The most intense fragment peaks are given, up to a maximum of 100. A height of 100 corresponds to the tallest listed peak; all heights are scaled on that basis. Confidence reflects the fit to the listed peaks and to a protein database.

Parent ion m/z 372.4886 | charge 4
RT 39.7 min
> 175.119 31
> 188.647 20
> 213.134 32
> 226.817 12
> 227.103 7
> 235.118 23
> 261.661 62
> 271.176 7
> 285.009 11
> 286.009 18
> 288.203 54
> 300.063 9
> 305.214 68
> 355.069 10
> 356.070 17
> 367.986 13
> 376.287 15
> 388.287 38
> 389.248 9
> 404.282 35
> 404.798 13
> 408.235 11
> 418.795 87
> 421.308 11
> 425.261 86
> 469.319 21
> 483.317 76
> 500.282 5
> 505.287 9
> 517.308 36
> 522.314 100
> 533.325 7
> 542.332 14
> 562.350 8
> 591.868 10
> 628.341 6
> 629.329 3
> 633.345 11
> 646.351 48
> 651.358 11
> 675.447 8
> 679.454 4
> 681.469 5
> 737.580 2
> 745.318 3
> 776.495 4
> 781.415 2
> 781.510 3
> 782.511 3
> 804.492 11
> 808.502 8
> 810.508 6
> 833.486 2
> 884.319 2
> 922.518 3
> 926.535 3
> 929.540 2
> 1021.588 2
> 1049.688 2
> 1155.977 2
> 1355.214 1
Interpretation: [TMTpro]-VK[TMTpro]EPHLR (very strong)
Calculated monoisotopic mass: 1485.9277 Da
Mass error: -1.6 ppm
Explained intensity: 67%
Protein: 3-ketoacyl-ACP reductase (B9G79_16280, A0A1Z3NC12)
Protein positions: 214-220
Taxon: Bdellovibrio bacteriovorus
Order not shown by the fragments: none
Ion assignments: y4 (522.314), b2^2 (418.795), y3 (425.261), b3^2 (483.317), whole tag (305.214), y4^2 (261.661), y2 (288.203), b1 (404.282), y3^2 (213.134), y1 (175.119), int. PH (235.118), a1 (376.287), y6^2 (542.332), prec-H2O^4 (367.986), y5-H2O (633.345), y3-NH3 (408.235), y5 (651.358), y4-NH3 (505.287), int. K[TMTpro]E (562.350), y2-NH3 (271.176), y6-H2O^2 (533.325), int. EP (227.103)

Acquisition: Organism(s): Bdellovibrio bacteriovorus HD100. Digestion was done with trypsin. Instrument: Orbitrap Fusion Lumos.